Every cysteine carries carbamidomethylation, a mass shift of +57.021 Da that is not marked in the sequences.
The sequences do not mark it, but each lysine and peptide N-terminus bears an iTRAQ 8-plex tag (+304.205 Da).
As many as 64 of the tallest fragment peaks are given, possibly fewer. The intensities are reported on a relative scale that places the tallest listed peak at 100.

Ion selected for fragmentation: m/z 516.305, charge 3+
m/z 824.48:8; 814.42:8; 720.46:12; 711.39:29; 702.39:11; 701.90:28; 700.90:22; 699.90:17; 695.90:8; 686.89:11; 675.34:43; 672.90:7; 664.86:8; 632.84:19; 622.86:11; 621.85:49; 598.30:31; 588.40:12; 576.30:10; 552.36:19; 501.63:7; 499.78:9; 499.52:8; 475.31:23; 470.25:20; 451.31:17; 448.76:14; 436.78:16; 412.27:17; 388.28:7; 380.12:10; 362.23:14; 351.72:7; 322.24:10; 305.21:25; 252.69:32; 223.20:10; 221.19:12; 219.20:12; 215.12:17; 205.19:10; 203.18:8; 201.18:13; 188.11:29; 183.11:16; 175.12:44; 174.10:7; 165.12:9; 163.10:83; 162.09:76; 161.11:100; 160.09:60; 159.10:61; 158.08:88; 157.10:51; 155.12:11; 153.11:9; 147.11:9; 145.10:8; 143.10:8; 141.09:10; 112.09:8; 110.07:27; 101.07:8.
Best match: GLLQRPTSSQR
Match probability: 0.90
PTMs: only the fixed ones | Molecular formula: C58[13C]7H115N22[15N]O20 | Theoretical neutral mass: 1545.8894 Da | Share of listed intensity explained: 16% | Source protein: ER-bound oxygenase mpaB/mpaB'/Rubber oxygenase catalytic domain-containing protein (PTTT1_LOCUS54326, A0A8J9XDG4) | Species: Phaeodactylum tricornutum | Observed mass: 1545.893 Da | Stretches of unproven order: Q4-R5, P6-S9
Assigned peaks: 101.07 -> immonium Q, 112.09 -> immonium R-NH3, 175.12 -> y1, 305.21 -> cleaved tag, 362.23 -> b1, 436.78 -> b5++, 475.31 -> b2, 588.40 -> b3, 622.86 -> b9++, 675.34 -> y6, 686.89 -> b10++, 814.42 -> y7-NH3

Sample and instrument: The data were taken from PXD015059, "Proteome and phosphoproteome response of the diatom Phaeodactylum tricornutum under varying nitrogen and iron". Origin (species): Phaeodactylum tricornutum. The sample: material: cells. Peptides were generated by digestion with trypsin. Acquisition instrument: LTQ Orbitrap Velos.